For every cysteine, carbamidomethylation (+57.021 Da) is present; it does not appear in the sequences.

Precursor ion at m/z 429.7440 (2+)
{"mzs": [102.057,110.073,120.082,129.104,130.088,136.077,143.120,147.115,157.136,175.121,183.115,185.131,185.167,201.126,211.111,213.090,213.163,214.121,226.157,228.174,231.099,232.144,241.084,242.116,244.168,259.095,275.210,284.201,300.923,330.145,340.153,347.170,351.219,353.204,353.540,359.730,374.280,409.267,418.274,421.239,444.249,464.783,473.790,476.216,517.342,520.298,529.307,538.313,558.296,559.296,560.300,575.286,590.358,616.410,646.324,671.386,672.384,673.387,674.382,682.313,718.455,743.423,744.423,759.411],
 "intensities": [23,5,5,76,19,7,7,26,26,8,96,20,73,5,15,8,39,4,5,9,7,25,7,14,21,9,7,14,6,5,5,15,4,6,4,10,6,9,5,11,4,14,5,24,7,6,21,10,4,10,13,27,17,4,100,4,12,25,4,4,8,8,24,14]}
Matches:
1. VLAVEN[Deamidated]GR: confident, 99%
Modified residues: deamidation on N6
Molecular formula: C36H63N11O13
Calculated mass: 857.4607 Da
Cleavages seen: 7 of 7
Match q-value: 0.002
Peak identities:
102.057	immonium E
175.121	y1+
185.167	a2+
213.163	b2+
232.144	y2+
284.201	b3+
330.145	y3-NH3+
347.170	y3+
476.216	y4+
575.286	y5+
646.324	y6+
759.411	y7+

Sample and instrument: Proteolysis: trypsin. Measured on Q Exactive HF-X (HCD).